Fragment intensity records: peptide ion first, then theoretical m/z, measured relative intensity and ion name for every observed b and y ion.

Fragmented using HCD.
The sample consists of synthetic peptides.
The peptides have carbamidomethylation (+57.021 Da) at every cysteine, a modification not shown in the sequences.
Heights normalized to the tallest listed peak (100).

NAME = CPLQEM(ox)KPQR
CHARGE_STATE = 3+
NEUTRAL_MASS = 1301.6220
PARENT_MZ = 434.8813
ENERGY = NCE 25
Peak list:
(175.119, 7) (y1)
(200.619, 6) (y3^2+)
(258.091, 6) (b2)
(264.666, 5) (y4^2+)
(303.178, 1) (y2)
(338.184, 26) (y5^2+)
(371.175, 17) (b3)
(400.230, 66) (y3)
(402.705, 20) (y6^2+)
(452.207, 1) (b7^2+)
(466.735, 39) (y7^2+)
(499.233, 6) (b4)
(523.277, 81) (y8^2+)
(528.325, 7) (y4)
(571.803, 100) (y9^2+)
(628.276, 12) (b5)
(675.361, 3) (y5)
(775.311, 6) (b6)
(804.403, 4) (y6)
(932.462, 2) (y7)

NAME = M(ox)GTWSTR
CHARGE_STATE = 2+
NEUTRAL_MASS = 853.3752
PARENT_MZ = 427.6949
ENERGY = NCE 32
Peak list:
(175.119, 25) (y1)
(205.064, 54) (b2)
(275.143, 3) (y4^2+)
(276.167, 19) (y2)
(306.112, 11) (b3)
(363.199, 92) (y3)
(549.278, 100) (y4)
(650.326, 33) (y5)
(707.347, 46) (y6)

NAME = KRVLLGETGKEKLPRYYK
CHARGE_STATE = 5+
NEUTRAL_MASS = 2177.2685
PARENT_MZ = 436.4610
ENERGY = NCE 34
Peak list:
(143.105, 3) (b2^2+)
(147.113, 74) (y1)
(192.640, 5) (b3^2+)
(223.159, 13) (b6^3+)
(249.182, 12) (b4^2+)
(285.203, 12) (b2)
(305.724, 5) (b5^2+)
(310.176, 8) (y2)
(315.174, 15) (y4^2+)
(334.234, 3) (b6^2+)
(363.700, 27) (y5^2+)
(384.272, 9) (b3)
(398.756, 5) (b7^2+)
(408.908, 8) (y9^3+)
(420.242, 18) (y6^2+)
(427.915, 14) (y10^3+)
(461.598, 50) (y11^3+)
(473.239, 11) (y3)
(477.790, 6) (b9^2+)
(484.290, 18) (y7^2+)
(497.356, 27) (b4)
(504.612, 6) (y12^3+)
(523.619, 83) (y13^3+)
(548.811, 28) (y8^2+)
(561.314, 18) (y14^3+)
(606.359, 4) (b11^2+)
(610.440, 5) (b5)
(612.859, 15) (y9^2+)
(629.341, 6) (y4)
(641.369, 37) (y10^2+)
(667.461, 5) (b6)
(670.406, 4) (b12^2+)
(691.893, 53) (y11^2+)
(726.393, 100) (y5)
(756.414, 6) (y12^2+)
(784.925, 33) (y13^2+)
(796.504, 4) (b7)
(839.477, 29) (y6)
(841.467, 6) (y14^2+)
(954.573, 3) (b9)
(967.572, 18) (y7)
(1096.615, 11) (y8)

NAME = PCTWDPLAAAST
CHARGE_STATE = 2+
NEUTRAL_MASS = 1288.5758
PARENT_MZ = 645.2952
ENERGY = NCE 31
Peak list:
(120.066, 14) (y1)
(207.098, 36) (y2)
(258.091, 24) (b2)
(359.138, 16) (b3)
(545.218, 5) (b4)
(630.346, 4) (y7)
(660.245, 100) (b5)
(757.297, 41) (b6)
(870.381, 47) (b7)
(941.419, 43) (b8)
(1012.456, 30) (b9)
(1083.493, 13) (b10)

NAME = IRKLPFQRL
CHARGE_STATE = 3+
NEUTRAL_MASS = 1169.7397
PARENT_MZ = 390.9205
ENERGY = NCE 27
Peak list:
(132.102, 2) (y1)
(199.647, 2) (b3^2+)
(208.634, 1) (y3^2+)
(256.189, 38) (b4^2+)
(270.192, 7) (b2)
(282.169, 1) (y4^2+)
(288.203, 6) (y2)
(304.716, 21) (b5^2+)
(330.695, 79) (y5^2+)
(378.250, 8) (b6^2+)
(387.237, 1) (y6^2+)
(398.287, 63) (b3)
(416.262, 68) (y3)
(442.279, 1) (b7^2+)
(511.371, 51) (b4)
(520.330, 1) (b8^2+)
(529.335, 13) (y8^2+)
(563.330, 96) (y4)
(660.383, 100) (y5)
(755.493, 1) (b6)
(773.467, 2) (y6)

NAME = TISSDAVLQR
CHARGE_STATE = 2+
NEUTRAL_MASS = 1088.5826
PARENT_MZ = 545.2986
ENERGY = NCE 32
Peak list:
(175.119, 7) (y1)
(215.139, 20) (b2)
(302.171, 4) (b3)
(303.178, 3) (y2)
(394.717, 1) (y7^2+)
(416.262, 7) (y3)
(515.330, 5) (y4)
(586.367, 16) (y5)
(701.394, 8) (y6)
(788.426, 38) (y7)
(875.458, 100) (y8)
(988.542, 1) (y9)

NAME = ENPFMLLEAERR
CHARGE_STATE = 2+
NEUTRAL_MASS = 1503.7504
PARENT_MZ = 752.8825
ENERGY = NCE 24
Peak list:
(175.119, 41) (y1)
(244.093, 8) (b2)
(331.220, 91) (y2)
(531.300, 35) (y4)
(631.340, 80) (y10^2+)
(660.342, 7) (y5)
(688.361, 100) (y11^2+)
(732.339, 26) (b6)
(773.426, 21) (y6)
(974.465, 24) (b8)
(1017.551, 8) (y8)
(1045.502, 8) (b9)
(1174.545, 33) (b10)
(1330.646, 23) (b11)

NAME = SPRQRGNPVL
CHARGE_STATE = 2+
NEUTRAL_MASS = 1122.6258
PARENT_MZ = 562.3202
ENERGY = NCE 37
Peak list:
(132.102, 15) (y1)
(185.092, 11) (b2)
(231.170, 17) (y2)
(313.180, 41) (b5^2+)
(328.223, 69) (y3)
(341.193, 35) (b3)
(341.691, 28) (b6^2+)
(398.712, 100) (b7^2+)
(447.239, 68) (b8^2+)
(469.252, 11) (b4)
(470.278, 33) (y8^2+)
(496.773, 71) (b9^2+)
(518.804, 54) (y9^2+)
(625.353, 16) (b5)
(655.389, 15) (y6)
(682.374, 17) (b6)
(783.447, 59) (y7)
(796.417, 9) (b7)